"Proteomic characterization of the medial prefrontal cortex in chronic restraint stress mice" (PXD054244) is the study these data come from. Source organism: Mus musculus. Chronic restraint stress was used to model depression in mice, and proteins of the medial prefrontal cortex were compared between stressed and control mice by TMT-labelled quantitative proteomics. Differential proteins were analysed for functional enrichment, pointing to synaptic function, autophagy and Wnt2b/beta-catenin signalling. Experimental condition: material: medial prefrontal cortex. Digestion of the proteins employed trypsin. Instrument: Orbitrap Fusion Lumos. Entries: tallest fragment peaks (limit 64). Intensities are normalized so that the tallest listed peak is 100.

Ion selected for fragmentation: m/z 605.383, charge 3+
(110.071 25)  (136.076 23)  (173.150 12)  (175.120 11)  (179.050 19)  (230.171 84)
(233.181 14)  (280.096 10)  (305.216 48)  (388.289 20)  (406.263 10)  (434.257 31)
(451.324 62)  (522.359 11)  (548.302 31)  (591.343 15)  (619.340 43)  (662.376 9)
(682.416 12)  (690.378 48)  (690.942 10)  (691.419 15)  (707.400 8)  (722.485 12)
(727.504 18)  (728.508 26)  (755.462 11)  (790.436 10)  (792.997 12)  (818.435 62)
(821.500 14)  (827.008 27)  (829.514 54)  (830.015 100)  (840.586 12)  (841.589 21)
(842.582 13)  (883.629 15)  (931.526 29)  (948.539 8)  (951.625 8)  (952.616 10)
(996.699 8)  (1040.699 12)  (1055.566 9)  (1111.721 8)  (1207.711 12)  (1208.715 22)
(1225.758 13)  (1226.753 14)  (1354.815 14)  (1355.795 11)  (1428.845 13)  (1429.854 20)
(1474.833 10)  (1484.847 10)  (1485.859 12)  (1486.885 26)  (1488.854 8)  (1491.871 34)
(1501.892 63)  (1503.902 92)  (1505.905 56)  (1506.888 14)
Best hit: (tmtpro)-ENAAQLK(tmtpro)K(tmtpro) (confidence 0.99)
Chemical formula: C62[13C]21H143N15[15N]6O22
Share of listed intensity explained: 29%
Backbone bonds with an ion: 7 of 7
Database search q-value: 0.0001
Protein: TBC1 domain family member 10B (Tbc1d10b, Q8BHL3)
Position in protein: 599-606
Protein's organism: Mus musculus
Order not shown by the fragments: none
Peak labels: y1 = 451.324, y2 = 883.629, y3 = 996.699, y7^2+ = 690.942, b1 = 434.257, b2 = 548.302, b3 = 619.340, b4 = 690.378, b5 = 818.435, b6 = 931.526, b7^2+ = 682.416, a1 = 406.263, a3 = 591.343, a5 = 790.436, tag ion = 305.216